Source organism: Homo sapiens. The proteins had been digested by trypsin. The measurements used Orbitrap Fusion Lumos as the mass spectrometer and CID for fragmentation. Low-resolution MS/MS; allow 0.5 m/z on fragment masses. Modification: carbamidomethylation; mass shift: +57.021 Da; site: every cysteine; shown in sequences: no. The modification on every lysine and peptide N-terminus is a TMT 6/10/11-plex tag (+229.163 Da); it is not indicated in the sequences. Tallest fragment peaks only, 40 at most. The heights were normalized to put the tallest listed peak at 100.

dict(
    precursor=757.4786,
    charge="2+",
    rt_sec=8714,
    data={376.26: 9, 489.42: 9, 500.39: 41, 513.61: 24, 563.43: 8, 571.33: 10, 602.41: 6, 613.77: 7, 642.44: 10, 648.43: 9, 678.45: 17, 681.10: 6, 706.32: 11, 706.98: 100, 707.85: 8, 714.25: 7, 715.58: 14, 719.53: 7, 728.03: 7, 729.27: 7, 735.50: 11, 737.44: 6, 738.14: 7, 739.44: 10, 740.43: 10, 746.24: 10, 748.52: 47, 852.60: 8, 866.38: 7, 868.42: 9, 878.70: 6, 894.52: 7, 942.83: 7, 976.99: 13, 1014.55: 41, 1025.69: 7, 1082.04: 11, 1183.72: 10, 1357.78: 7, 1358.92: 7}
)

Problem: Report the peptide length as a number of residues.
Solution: Its length is 12 residues.

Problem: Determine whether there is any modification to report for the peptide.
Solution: Negative.

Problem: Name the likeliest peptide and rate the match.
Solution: TGTLIALDVLLR (0.99)

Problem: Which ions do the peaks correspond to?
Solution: 748.52 precursor-H2O++, 1014.55 b8+, 500.39 y4+, 513.61 y9++, 715.58 b5+, 1183.72 y11+, 489.42 b3+, 894.52 y8-H2O+, 1025.69 y9+, 602.41 b4+

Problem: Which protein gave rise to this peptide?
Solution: Receptor-type tyrosine-protein phosphatase H (PTPRH, Q9HD43), residues 1027 to 1038.